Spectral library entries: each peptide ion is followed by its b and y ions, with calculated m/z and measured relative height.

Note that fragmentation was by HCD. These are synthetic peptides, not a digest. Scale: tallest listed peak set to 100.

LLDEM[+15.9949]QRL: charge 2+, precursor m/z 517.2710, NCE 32
-----
132.102   12 = y1
227.175   18 = b2
288.203   4 = y2
342.202   6 = b3
416.262   8 = y3
451.724   4 = b7^2+
460.729   6 = y7^2+
563.297   10 = y4
692.340   22 = y5
807.367   100 = y6
902.440   4 = b7
920.451   25 = y7
-----

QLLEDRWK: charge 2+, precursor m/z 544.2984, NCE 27
-----
147.113   13 = y1
242.150   30 = b2
333.192   3 = y2
355.234   10 = b3
367.185   7 = y5^2+
423.727   23 = y6^2+
471.246   30 = b7^2+
480.269   13 = y7^2+
489.293   27 = y3
604.320   30 = y4
733.363   50 = y5
755.405   3 = b6
846.447   100 = y6
941.484   7 = b7
959.531   13 = y7
-----

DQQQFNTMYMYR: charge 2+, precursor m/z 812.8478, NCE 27
-----
175.119   19 = y1
244.093   52 = b2
338.182   32 = y2
372.151   29 = b3
469.223   41 = y3
500.210   22 = b4
632.286   47 = y4
647.278   16 = b5
691.305   5 = y10^2+
763.327   31 = y5
864.374   32 = y6
978.417   77 = y7
1125.486   100 = y8
1253.544   61 = y9
1381.603   19 = y10
-----

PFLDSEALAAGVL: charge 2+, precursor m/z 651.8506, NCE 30
-----
132.102   64 = y1
231.170   34 = y2
245.128   15 = b2
358.213   29 = b3
359.229   8 = y4
473.239   100 = b4
689.314   15 = b6
760.351   83 = b7
873.435   64 = b8
944.472   89 = b9
945.489   33 = y10
1015.509   16 = b10
1072.531   61 = b11
-----

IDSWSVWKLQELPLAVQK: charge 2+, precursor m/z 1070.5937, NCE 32
-----
147.113   11 = y1
229.118   10 = b2
275.171   37 = y2
316.150   16 = b3
374.240   30 = y3
445.277   31 = y4
502.230   6 = b4
558.361   6 = y5
589.262   6 = b5
633.893   3 = y11^2+
655.414   100 = y6
686.848   8 = b11^2+
688.330   12 = b6
726.932   7 = y12^2+
743.390   3 = b12^2+
768.498   22 = y7
791.917   4 = b13^2+
819.983   4 = y14^2+
848.459   2 = b14^2+
874.409   9 = b7
883.977   3 = b15^2+
897.540   18 = y8
913.022   3 = y15^2+
956.538   12 = y16^2+
1002.504   5 = b8
1025.599   22 = y9
1115.588   18 = b9
1138.683   34 = y10
1243.647   8 = b10
1266.778   29 = y11
1372.690   13 = b11
1452.857   31 = y12
1485.774   16 = b12
1551.926   6 = y13
1638.958   8 = y14
1695.911   2 = b14
1866.016   3 = b16
-----

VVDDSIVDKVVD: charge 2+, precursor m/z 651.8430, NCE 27
-----
134.045   12 = y1
199.144   98 = b2
233.113   69 = y2
314.171   23 = b3
332.182   2 = y3
429.198   16 = b4
460.277   11 = y4
486.256   27 = b9^2+
516.230   16 = b5
535.790   22 = b10^2+
575.304   27 = y5
585.324   5 = b11^2+
602.309   2 = y11^2+
629.314   22 = b6
674.372   51 = y6
728.383   11 = b7
787.456   16 = y7
843.409   12 = b8
874.488   15 = y8
971.504   64 = b9
989.515   14 = y9
1070.573   100 = b10
1104.542   81 = y10
1169.641   5 = b11
1203.610   7 = y11
-----

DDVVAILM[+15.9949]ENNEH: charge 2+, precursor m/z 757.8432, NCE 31
-----
156.077   65 = y1
231.061   24 = b2
330.130   100 = b3
399.162   10 = y3
429.198   40 = b4
451.687   8 = y7^2+
500.235   41 = b5
508.229   3 = y8^2+
513.205   12 = y4
613.319   11 = b6
642.248   19 = y5
789.283   31 = y6
902.367   54 = y7
1015.451   25 = y8
1086.488   43 = y9
1185.557   9 = y10
-----